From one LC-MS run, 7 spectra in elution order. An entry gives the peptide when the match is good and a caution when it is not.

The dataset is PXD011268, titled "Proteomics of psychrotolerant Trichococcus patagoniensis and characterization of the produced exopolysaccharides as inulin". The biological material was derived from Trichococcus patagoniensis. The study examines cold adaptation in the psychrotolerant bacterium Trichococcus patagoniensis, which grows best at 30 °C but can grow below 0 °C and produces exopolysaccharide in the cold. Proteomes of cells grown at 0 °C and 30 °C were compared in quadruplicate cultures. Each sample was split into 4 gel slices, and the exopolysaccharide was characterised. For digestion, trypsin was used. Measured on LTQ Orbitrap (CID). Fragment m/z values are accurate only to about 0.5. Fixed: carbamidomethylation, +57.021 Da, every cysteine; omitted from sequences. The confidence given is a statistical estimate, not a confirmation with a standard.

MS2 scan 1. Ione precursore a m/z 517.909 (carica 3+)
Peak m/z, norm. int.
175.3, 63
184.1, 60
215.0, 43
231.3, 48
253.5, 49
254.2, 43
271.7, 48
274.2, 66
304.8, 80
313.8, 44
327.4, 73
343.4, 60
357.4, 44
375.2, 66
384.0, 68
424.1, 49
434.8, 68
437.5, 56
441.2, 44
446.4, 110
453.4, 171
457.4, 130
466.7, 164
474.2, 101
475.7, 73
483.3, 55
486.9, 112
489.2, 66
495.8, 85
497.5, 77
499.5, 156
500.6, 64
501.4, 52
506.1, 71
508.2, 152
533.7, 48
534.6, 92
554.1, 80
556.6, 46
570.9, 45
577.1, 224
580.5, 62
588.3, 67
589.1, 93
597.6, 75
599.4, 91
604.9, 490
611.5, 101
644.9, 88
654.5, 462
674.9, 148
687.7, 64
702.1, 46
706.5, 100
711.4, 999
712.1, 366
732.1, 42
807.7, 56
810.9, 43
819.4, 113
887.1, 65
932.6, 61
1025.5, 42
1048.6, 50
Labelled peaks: 375.2 -> y3, 604.9 -> y5, 706.5 -> y6, 819.4 -> y7, 932.6 -> y8, 466.7 -> y8++, 611.5 -> y10++, 474.2 -> b8++, 589.1 -> b10++, 644.9 -> b11-H2O++
First choice: DSQECILTETEAR, 99%

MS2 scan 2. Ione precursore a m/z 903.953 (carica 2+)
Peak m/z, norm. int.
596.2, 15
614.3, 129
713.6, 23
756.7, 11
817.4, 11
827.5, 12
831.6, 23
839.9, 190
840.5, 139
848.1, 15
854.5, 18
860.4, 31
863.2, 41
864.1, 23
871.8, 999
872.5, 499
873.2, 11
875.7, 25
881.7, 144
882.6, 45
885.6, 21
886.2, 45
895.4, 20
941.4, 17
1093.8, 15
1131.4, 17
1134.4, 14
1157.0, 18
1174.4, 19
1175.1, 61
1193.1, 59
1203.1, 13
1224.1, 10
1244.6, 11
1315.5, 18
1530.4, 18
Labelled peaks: 614.3 -> y6
First choice: YLGASADTSLDVPAQNGK, 90%

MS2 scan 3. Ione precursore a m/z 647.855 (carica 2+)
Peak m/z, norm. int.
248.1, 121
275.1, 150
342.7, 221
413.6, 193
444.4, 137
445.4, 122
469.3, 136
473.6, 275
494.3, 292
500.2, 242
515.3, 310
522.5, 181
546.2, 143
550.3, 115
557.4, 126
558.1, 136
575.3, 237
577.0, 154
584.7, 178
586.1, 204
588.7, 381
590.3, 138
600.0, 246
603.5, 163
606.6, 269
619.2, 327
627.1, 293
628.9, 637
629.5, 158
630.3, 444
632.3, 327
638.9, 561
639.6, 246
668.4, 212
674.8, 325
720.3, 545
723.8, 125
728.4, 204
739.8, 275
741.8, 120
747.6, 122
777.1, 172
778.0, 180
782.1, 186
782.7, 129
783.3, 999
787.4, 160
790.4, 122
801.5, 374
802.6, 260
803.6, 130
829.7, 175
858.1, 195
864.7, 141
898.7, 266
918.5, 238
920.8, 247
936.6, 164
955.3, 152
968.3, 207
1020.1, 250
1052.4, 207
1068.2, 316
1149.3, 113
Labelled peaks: 275.1 -> y2, 783.3 -> y7, 898.7 -> y8, 494.3 -> b5-H2O, 638.9 -> prec-H2O++
First choice: [Gln->pyro-Glu]-QLATDPNVVVQK, 60%

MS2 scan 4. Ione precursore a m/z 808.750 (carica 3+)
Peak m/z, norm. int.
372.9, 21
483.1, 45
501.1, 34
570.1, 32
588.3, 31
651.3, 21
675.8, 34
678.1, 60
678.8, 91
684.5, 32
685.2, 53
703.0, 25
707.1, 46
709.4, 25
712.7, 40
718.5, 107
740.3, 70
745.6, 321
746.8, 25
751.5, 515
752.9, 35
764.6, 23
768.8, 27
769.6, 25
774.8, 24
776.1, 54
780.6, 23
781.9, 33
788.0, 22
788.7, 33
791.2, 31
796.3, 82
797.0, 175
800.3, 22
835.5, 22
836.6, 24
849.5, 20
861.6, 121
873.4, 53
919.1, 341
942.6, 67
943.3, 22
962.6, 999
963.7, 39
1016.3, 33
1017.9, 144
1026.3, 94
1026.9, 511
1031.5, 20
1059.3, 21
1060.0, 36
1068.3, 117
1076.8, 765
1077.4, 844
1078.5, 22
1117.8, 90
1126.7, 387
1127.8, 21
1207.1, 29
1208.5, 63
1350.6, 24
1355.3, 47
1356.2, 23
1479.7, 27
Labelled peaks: 651.3 -> y5, 835.5 -> y7, 1350.6 -> y12, 1479.7 -> y13, 740.3 -> y13++, 861.6 -> y15++, 919.1 -> y16++, 962.6 -> y17++, 1026.9 -> y18++, 1077.4 -> y19++, 718.5 -> y19+++, 1126.7 -> y20++, 751.5 -> y20+++, 588.3 -> b6, 678.8 -> y18-H2O+++, 1117.8 -> y20-H2O++, 745.6 -> b14++ or y20-H2O+++, 796.3 -> y14-H2O++ or y14-NH3++, 1017.9 -> y18-H2O++ or y18-NH3++, 1068.3 -> y19-H2O++ or y19-NH3++
First choice: TAVTQSDLEESVETVIAGYQRK, 90%

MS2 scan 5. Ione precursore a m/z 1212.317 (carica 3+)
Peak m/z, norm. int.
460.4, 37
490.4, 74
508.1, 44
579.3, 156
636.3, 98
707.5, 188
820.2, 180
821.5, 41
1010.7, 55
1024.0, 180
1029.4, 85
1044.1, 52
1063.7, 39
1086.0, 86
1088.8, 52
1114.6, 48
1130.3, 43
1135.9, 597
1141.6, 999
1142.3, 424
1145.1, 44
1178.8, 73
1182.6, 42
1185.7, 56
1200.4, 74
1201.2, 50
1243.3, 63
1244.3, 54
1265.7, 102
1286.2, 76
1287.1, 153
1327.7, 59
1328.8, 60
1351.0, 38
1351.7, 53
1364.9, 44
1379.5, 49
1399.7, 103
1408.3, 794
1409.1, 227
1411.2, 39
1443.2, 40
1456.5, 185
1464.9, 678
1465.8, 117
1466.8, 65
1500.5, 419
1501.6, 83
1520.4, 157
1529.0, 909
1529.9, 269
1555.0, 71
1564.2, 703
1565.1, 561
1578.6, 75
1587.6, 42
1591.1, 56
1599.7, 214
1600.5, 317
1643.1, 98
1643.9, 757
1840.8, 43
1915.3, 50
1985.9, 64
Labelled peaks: 1010.7 -> y9, 1327.7 -> y12, 1985.9 -> y19, 1029.4 -> y20++, 1086.0 -> y21++, 1185.7 -> y23++, 1243.3 -> y24++, 1287.1 -> y25++, 1408.3 -> y27++, 1464.9 -> y28++, 1500.5 -> y29++, 1529.0 -> y30++, 1564.2 -> y31++, 1599.7 -> y32++, 1141.6 -> y34+++, 508.1 -> b5, 579.3 -> b6, 636.3 -> b7, 707.5 -> b8, 820.2 -> b9, 1063.7 -> b11, 1265.7 -> b13, 1364.9 -> b14, 1591.1 -> y32-H2O++, 490.4 -> b5-H2O, 1024.0 -> b22-NH3++ or b22-H2O++, 1135.9 -> y22++ or y34-H2O+++, 1399.7 -> y27-NH3++ or y27-H2O++, 1643.1 -> y15 or y33++, 1328.8 -> y12 iso1
First choice: IVHSAAGAINESDVTLAAASNAIMIGFNVRPTPQAK, 98%

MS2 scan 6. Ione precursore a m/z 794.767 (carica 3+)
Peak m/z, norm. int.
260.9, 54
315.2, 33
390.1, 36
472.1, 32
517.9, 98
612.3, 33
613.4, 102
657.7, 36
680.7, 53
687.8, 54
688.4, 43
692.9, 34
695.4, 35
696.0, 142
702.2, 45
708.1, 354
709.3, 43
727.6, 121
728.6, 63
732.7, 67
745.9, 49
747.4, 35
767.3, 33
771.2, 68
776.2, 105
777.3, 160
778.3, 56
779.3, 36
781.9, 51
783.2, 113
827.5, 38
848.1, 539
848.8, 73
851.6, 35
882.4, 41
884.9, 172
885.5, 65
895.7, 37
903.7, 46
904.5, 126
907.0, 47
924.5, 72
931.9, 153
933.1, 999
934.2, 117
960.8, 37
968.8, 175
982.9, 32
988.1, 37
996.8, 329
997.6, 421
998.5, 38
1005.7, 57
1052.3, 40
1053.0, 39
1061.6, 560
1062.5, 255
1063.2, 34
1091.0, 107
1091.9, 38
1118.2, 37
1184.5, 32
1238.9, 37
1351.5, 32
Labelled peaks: 776.2 -> y7, 848.1 -> y15++, 904.5 -> y16++, 933.1 -> y17++, 968.8 -> y18++, 996.8 -> y19++, 1061.6 -> y20++, 708.1 -> y20+++, 1118.2 -> y21++, 390.1 -> b3, 688.4 -> b7, 747.4 -> b14++, 931.9 -> b18-H2O++ or b18-NH3++
First choice: FLEGAGLTQNISYVLTTAEKAR, 99%

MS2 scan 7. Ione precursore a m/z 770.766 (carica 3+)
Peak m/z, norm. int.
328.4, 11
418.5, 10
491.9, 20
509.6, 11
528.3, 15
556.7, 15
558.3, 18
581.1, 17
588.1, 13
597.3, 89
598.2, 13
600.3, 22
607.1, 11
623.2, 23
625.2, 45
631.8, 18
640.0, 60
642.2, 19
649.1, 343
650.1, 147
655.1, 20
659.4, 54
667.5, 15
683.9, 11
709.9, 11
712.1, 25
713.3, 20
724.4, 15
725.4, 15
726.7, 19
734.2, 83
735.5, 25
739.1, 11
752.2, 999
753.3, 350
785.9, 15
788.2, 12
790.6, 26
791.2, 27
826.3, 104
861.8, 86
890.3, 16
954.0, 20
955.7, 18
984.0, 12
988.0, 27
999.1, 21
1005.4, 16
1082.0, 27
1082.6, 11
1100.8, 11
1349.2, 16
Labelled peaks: 659.4 -> y7, 752.2 -> b8, 791.2 -> b16++, 861.8 -> b18++, 712.1 -> y8-H2O, 597.3 -> y13-H2O++, 734.2 -> b8-H2O or b15++, 826.3 -> b17++ or y9-NH3, 753.3 -> b8 iso1
First choice: SVDPAANPYLALAALLAAGLDGVK, 90%